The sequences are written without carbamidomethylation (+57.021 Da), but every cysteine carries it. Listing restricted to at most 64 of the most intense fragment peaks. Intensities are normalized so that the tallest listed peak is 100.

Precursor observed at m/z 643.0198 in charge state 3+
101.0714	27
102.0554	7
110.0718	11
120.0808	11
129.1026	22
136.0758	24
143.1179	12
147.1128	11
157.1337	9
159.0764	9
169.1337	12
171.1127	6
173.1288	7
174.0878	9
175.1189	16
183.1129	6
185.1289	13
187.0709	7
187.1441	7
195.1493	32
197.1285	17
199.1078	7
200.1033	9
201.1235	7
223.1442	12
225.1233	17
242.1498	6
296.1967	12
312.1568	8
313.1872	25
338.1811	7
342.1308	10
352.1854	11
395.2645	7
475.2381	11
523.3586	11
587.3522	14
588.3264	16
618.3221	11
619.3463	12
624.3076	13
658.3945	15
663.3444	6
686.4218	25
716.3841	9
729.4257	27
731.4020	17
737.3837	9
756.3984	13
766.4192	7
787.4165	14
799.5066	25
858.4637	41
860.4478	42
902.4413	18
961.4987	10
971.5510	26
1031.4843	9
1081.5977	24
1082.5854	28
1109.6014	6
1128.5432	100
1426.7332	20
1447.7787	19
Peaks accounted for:
175.12	y1
338.18	y2
475.24	y3
588.33	y4
716.38	y5
787.42	y6
902.44	y7
1031.48	y8
1128.54	y9
523.36	b5
686.42	b6
799.51	b7
296.20	int PVV
313.19	int AQL
342.13	int PED
395.26	int PVVV
101.07	imm. Q
102.06	imm. E
110.07	imm. H
136.08	imm. Y
Peptide call: KPVVVYLPEDAQLHYR
Probability correct: 0.99
Theoretical neutral mass: 1926.0363 Da | Matched intensity: 38% | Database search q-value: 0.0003 | Source protein: Ecotin-like protein 4 (Tb927.5.1730, Q57ZP2) | Protein's organism: Trypanosoma brucei | Precursor neutral mass: 1926.038 Da

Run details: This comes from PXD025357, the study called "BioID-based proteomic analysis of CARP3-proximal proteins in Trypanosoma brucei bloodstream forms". Sample source (organism): Trypanosoma brucei. Digest: trypsin. The mass spectrometer used for acquisition was Q Exactive. Where isotope peaks gave a fragment's charge, it was converted to its singly charged m/z.